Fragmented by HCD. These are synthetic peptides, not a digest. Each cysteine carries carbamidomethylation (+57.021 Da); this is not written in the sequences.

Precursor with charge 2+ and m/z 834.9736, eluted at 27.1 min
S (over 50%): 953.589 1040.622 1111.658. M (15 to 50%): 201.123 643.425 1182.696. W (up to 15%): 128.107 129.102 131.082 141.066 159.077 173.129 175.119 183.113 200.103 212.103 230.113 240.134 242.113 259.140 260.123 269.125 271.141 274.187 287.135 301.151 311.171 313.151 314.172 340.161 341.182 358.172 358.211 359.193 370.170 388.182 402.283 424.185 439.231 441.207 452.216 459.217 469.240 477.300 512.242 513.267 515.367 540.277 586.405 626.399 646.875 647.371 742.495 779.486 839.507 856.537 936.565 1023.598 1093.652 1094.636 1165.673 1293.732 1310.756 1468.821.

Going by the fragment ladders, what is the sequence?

The precursor ion at m/z 834.9736 carries charge 2+, so its neutral mass is 1667.933 Da.

Reading from the C-terminal end, the y series starts at water plus a proton (19.018):
y1 175.119: +156.101 = R
y2 274.187: +99.068 = V
y3 402.283: +128.096 = K
y4 515.367: +113.084 = L/I
y5 586.405: +71.038 = A
y6 643.425: +57.020 = G
y7 742.495: +99.070 = V
y8 856.537: +114.042 = N
y9 953.589: +97.052 = P
y10 1040.622: +87.033 = S
y11 1111.658: +71.036 = A
y12 1182.696: +71.038 = A
y13 1310.756: +128.060 = Q
y15 1468.821: +158.065 = a gap that could be A + S, or G + T
Gap from the last y ion to MH+: 200.12 = a gap that could be L/I + S, or T + V

b series, N-terminal residue first, counted from a proton (1.007):
b2 201.123: +200.116 = a gap that could be L/I + S, or T + V
b4 359.193: +158.070 = a gap that could be A + S, or G + T

Putting the steps together: {200.116}{158.070}QAASPNVGALKVR. This is not a full sequence. L is written for L/I.

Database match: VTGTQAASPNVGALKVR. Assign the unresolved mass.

200.116 Da is VT, whose residues add up to 200.116.
158.070 Da is GT, whose residues add up to 158.069.
Peptide mass: 1667.932 Da (calculated).

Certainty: firm, 99%
Assigned peaks: 131.082: internal-TG-CO, 141.066: internal-TG-H2O, 159.077: internal-TG, 173.129: a2, 175.119: y1, 183.113: b2-H2O, 200.103: internal-QA, 201.123: b2, 212.103: internal-PN, 230.113: internal-TQ, 240.134: b3-H2O, 242.113: internal-TGT-H2O, 260.123: internal-TGT, 269.125: internal-GTQ-H2O, 271.141: internal-QAA, 274.187: y2, 287.135: internal-GTQ, 301.151: internal-TQA, 311.171: internal-PNV, 341.182: b4-H2O, 358.172: internal-GTQA, 359.193: b4, 370.170: internal-ASPN, 388.182: internal-TGTQ, 402.283: y3, 439.231: internal-PNVGA, 469.240: b5-H2O, 477.300: y9 2+, 515.367: y4, 540.277: b6-H2O, 586.405: y5, 626.399: y6-NH3, 643.425: y6, 646.875: y13-H2O 2+, 647.371: y13-NH3 2+, 742.495: y7, 839.507: y8-NH3, 856.537: y8, 936.565: y9-NH3, 953.589: y9, 1023.598: y10-NH3, 1040.622: y10, 1093.652: y11-H2O, 1094.636: y11-NH3, 1111.658: y11, 1165.673: y12-NH3, 1182.696: y12, 1293.732: y13-NH3, 1310.756: y13, 1468.821: y15